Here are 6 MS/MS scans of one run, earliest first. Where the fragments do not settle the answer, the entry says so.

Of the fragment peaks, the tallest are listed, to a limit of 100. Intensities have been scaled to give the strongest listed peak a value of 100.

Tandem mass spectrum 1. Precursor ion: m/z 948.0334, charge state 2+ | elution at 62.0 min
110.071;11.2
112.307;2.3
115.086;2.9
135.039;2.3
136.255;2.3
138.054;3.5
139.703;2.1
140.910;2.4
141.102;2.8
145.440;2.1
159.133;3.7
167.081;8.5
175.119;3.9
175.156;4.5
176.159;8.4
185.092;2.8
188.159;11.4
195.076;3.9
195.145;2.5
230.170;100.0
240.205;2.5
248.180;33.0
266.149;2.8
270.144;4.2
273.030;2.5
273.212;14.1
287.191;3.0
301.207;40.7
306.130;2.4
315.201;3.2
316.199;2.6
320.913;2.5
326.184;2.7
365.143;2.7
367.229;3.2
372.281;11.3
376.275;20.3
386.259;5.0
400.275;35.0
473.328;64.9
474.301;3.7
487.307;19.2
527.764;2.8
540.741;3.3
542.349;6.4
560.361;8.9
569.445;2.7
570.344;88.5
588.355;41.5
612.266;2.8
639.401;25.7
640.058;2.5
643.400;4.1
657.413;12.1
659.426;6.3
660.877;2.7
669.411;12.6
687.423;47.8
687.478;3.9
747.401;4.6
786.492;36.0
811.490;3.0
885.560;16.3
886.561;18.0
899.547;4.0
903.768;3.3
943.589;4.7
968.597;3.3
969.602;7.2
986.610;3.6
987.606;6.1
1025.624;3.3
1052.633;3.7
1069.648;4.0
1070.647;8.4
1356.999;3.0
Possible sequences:
#1 [+229.1629]-AVSTVVVTT[+79.9663]APSPK[+229.1629] | good
Formula: C76[13C]8H146N17[15N]2O27P
Ion assignments: [(167.081, "internal PS-H2O"), (185.092, "internal PS"), (230.170, "tag ion"), (273.212, "a1"), (301.207, "b1"), (372.281, "a2"), (376.275, "y1"), (400.275, "b2"), (473.328, "y2"), (487.307, "b3"), (542.349, "y3-H2O"), (560.361, "y3"), (570.344, "b4-H2O"), (588.355, "b4"), (639.401, "y4-H2O"), (657.413, "y4"), (659.426, "a5"), (669.411, "b5-H2O"), (687.423, "b5"), (786.492, "b6"), (811.490, "y6-H3PO4"), (885.560, "b7"), (886.561, "b7 13C"), (968.597, "b8-H2O"), (986.610, "b8"), (1069.648, "b9-H3PO4")]

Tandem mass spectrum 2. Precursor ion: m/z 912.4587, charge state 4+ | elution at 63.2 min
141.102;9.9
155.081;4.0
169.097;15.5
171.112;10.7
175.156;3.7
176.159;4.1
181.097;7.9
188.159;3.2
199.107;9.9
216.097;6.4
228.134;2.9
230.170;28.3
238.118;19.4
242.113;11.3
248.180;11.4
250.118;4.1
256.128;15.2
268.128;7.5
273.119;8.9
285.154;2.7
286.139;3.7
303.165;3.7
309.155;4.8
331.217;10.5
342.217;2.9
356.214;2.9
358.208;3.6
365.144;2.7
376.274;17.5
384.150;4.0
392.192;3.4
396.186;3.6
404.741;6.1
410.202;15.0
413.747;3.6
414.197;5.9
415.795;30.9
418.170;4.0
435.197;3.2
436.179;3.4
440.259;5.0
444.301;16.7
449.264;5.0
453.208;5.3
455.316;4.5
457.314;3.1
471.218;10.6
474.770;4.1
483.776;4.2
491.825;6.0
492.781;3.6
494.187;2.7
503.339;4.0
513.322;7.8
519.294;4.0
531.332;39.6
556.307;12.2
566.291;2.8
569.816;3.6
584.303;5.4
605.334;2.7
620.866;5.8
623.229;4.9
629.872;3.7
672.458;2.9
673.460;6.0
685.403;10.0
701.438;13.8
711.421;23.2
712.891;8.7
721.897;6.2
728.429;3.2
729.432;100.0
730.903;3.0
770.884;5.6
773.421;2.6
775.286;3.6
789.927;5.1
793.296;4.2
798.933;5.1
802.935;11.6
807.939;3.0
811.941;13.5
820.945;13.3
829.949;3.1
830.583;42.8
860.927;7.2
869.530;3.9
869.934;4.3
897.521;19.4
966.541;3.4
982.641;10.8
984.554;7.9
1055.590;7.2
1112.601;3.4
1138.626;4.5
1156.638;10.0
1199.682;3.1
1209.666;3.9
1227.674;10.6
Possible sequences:
#1 [+229.1629]-TLSPTPASATAPTSQGIPTSDEES[+79.9663]T[+79.9663]PK[+229.1629]K[+229.1629] | tentative
#2 [+229.1629]-TLSPTPASATAPTSQGIPTS[+79.9663]DEEST[+79.9663]PK[+229.1629]K[+229.1629] | speculative
#3 [+229.1629]-TLSPTPASAT[+79.9663]APTSQGIPTSDEEST[+79.9663]PK[+229.1629]K[+229.1629] | speculative
#4 [+229.1629]-TLSPTPASATAPTSQGIPT[+79.9663]SDEEST[+79.9663]PK[+229.1629]K[+229.1629] | speculative
Positional isomers that this scan does not fully resolve.
Ion assignments, taking the likeliest candidate: [(141.102, "internal PA-CO"), (169.097, "internal PA"), (171.112, "internal GI"), (181.097, "internal PT-H2O"), (199.107, "internal PT"), (216.097, "internal SQ"), (230.170, "tag ion"), (238.118, "internal PAS-H2O"), (256.128, "internal PAS"), (268.128, "internal SPT-H2O"), (273.119, "internal SQG"), (286.139, "internal SPT"), (331.217, "b1"), (376.274, "y1"), (414.197, "internal PTSQ"), (415.795, "y3++"), (444.301, "b2"), (455.316, "internal PK[+229.1629]"), (457.314, "y4-H3PO4++"), (471.218, "internal PTSQG"), (503.339, "a3"), (513.322, "b3-H2O"), (531.332, "b3"), (584.303, "internal PTSQGI"), (605.334, "y6-H3PO4++"), (701.438, "a5"), (711.421, "b5-H2O"), (729.432, "b5"), (770.884, "y9-H3PO4++"), (830.583, "y3"), (869.530, "a7"), (869.934, "y11-H3PO4++"), (897.521, "b7"), (966.541, "b8-H2O"), (984.554, "b8"), (1055.590, "b9"), (1138.626, "b10-H2O"), (1156.638, "b10"), (1199.682, "a11"), (1209.666, "b11-H2O"), (1227.674, "b11")]

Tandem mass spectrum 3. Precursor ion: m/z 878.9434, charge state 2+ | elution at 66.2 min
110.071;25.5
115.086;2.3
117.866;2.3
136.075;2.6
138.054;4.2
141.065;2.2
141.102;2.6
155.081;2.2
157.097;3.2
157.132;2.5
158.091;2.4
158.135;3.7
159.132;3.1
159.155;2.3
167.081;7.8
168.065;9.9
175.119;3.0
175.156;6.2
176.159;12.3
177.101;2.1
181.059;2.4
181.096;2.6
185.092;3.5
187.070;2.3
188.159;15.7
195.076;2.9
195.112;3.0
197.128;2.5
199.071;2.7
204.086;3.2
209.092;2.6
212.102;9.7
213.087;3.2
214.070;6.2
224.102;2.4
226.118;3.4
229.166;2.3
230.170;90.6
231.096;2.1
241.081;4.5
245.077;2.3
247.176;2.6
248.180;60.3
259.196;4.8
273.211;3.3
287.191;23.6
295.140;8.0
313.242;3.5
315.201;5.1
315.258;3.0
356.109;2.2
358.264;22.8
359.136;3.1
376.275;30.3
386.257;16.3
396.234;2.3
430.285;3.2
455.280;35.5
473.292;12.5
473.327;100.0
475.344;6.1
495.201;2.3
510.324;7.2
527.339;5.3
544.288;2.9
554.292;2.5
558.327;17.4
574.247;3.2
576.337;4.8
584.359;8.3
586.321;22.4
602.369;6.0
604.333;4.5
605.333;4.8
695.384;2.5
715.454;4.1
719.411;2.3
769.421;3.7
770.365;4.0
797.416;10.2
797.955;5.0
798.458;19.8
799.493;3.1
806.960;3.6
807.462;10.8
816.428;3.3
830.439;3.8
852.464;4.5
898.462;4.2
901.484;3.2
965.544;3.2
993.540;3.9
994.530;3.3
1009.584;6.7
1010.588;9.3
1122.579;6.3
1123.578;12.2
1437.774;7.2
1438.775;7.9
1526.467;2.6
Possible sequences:
#1 [+229.1629]-GVS[+79.9663]MPNM[+15.9949]LEPK[+229.1629] | firm
Formula: C67[13C]8H128N15[15N]2O24PS2
Ion assignments: [(230.170, "tag ion"), (259.196, "a1"), (287.191, "b1"), (358.264, "a2"), (359.136, "internal PNM[+15.9949]"), (376.275, "y1"), (386.257, "b2"), (455.280, "b3-H3PO4"), (473.327, "y2"), (584.359, "y3-H2O"), (586.321, "b4-H3PO4"), (602.369, "y3"), (715.454, "y4"), (797.416, "b6-H3PO4"), (1009.584, "y7-CH4SO")]

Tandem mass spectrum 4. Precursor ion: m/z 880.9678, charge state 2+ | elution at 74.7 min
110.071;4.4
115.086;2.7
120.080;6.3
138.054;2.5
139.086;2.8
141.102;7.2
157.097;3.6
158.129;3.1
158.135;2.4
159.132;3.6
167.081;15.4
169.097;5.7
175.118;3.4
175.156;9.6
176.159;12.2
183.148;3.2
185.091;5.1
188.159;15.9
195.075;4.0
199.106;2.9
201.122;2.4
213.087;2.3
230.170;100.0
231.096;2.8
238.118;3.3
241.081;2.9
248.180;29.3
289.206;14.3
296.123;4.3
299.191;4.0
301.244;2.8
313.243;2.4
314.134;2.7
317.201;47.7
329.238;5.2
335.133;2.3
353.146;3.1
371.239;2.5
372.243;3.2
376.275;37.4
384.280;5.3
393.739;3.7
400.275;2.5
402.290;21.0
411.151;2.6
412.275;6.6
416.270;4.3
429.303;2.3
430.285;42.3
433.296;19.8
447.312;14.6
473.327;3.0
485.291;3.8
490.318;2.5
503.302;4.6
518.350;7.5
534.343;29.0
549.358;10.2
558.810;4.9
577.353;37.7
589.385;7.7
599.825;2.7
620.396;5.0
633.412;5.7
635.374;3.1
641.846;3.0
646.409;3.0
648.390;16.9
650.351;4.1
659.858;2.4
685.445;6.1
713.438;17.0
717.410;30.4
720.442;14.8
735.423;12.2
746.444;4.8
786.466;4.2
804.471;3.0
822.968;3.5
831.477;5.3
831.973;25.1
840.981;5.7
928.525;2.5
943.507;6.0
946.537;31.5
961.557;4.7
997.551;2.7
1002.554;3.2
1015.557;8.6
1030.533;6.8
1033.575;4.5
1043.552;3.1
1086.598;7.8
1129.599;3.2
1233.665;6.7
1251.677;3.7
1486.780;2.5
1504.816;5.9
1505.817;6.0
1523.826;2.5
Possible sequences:
#1 [+229.1629]-SIFAS[+79.9663]PESVTGK[+229.1629] | firm
Formula: C70[13C]8H128N15[15N]2O26P
Ion assignments: [(120.080, "imm F"), (201.122, "internal VT"), (230.170, "tag ion"), (289.206, "a1"), (296.123, "internal PES-H2O"), (314.134, "internal PES"), (317.201, "b1"), (376.275, "y1"), (402.290, "a2"), (412.275, "b2-H2O"), (416.270, "y2-NH3"), (430.285, "b2"), (433.296, "y2"), (534.343, "y3"), (549.358, "a3"), (577.353, "b3"), (620.396, "a4"), (633.412, "y4"), (648.390, "b4"), (717.410, "b5-H3PO4"), (720.442, "y5"), (831.477, "y6-H2O"), (831.973, "precursor-H3PO4++"), (928.525, "y7-H2O"), (943.507, "b7-H3PO4"), (946.537, "y7"), (1015.557, "y8-H3PO4"), (1030.533, "b8-H3PO4"), (1086.598, "y9-H3PO4"), (1129.599, "b9-H3PO4"), (1233.665, "y10-H3PO4")]

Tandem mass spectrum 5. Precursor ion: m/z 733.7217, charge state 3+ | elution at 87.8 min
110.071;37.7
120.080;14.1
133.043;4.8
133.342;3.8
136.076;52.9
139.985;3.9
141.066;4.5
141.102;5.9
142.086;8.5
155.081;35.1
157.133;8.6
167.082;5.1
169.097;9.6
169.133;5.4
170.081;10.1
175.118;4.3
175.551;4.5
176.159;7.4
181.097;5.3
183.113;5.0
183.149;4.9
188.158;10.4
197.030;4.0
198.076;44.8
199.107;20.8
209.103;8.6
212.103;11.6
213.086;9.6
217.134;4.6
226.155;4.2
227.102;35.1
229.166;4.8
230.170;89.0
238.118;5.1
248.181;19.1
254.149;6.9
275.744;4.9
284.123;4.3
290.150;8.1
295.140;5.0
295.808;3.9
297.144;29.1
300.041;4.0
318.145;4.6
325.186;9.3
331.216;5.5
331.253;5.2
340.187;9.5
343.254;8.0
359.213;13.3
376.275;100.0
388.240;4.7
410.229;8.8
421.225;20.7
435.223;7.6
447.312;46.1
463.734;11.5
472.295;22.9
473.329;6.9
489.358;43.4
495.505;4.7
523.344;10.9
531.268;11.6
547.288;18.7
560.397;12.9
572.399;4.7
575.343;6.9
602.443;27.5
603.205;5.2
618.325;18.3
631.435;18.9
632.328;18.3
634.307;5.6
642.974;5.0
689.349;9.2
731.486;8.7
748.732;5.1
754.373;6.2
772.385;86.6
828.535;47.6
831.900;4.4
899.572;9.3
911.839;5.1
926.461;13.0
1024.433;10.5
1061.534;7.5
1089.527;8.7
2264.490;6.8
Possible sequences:
#1 [+229.1629]-ELC[+57.0215]GT[+79.9663]PGYLAPEILK[+229.1629] | firm
Formula: C91[13C]8H162N19[15N]2O30PS
Ion assignments: [(133.043, "imm C(cam)"), (136.076, "imm Y"), (230.170, "tag ion"), (318.145, "internal PGY"), (331.216, "a1"), (340.187, "internal PEI"), (359.213, "b1"), (376.275, "y1"), (472.295, "b2"), (489.358, "y2"), (602.443, "y3"), (632.328, "b3"), (689.349, "b4"), (731.486, "y4"), (772.385, "b5-H3PO4"), (828.535, "y5"), (899.572, "y6"), (926.461, "b7-H3PO4"), (1024.433, "b7"), (1089.527, "b8-H3PO4")]

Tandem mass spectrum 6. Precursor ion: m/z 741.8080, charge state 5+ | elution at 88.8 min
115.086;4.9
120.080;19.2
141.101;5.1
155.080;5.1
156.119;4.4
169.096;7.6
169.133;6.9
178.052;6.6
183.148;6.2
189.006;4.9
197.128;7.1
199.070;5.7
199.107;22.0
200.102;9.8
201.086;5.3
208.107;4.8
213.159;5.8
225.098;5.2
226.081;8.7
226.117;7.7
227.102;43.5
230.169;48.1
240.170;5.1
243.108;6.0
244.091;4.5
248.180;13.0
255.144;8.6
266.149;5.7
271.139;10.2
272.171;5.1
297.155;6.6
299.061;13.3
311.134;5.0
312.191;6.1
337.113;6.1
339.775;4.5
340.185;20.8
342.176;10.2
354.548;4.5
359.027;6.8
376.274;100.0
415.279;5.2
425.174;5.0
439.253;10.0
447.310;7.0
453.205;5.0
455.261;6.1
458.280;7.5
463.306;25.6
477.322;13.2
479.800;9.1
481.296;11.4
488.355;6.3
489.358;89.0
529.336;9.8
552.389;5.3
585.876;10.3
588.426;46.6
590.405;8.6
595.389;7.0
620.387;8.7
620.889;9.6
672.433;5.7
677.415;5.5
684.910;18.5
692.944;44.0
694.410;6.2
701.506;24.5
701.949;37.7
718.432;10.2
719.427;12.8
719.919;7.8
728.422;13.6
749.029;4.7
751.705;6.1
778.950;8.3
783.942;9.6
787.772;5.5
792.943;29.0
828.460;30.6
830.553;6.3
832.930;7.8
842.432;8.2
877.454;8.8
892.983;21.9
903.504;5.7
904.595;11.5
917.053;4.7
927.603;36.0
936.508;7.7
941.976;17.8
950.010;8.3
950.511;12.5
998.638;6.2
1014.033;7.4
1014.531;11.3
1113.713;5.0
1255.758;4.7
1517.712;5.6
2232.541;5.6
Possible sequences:
#1 [+229.1629]-IK[+229.1629]EEVLS[+79.9663]ESEAENQQAGAAALAPEIVIK[+229.1629] | firm
Formula: C151[13C]12H274N36[15N]3O55P
Ion assignments: [(141.101, "internal AP-CO"), (169.096, "internal AP"), (199.107, "internal PE-CO"), (200.102, "internal QA"), (201.086, "internal EA"), (213.159, "internal VL"), (226.081, "internal EN-H2O"), (227.102, "internal PE"), (230.169, "tag ion"), (243.108, "internal NQ"), (244.091, "internal EN"), (271.139, "internal AGAA"), (340.185, "internal PEI"), (376.274, "y1"), (415.279, "b3++"), (439.253, "internal PEIV"), (479.800, "b4++"), (489.358, "y2"), (529.336, "b5++"), (585.876, "b6++"), (588.426, "y3"), (620.387, "b7-H3PO4++"), (620.889, "b7-H3PO4++ 13C"), (684.910, "b8-H3PO4++"), (701.506, "y4"), (718.432, "y13-NH3++"), (728.422, "b9-H3PO4++"), (792.943, "b10-H3PO4++"), (828.460, "b11-H3PO4++"), (830.553, "y5"), (832.930, "b10-H2O++"), (877.454, "b11++"), (892.983, "b12-H3PO4++"), (927.603, "y6"), (941.976, "b12++"), (950.010, "b13-H3PO4++"), (950.511, "b13-H3PO4++ 13C"), (998.638, "y7"), (1014.033, "b14-H3PO4++"), (1014.531, "b14-H3PO4++ 13C")]

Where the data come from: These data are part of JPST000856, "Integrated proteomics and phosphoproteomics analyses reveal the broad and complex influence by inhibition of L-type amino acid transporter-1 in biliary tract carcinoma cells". The sample under study is from Homo sapiens. Conditions of this sample: strain: KKU-213; material: biliary tract cancer cells; extract: IMAC phosphopeptide enrichment. Digestion of the proteins employed trypsin. Spectrometer: Q Exactive.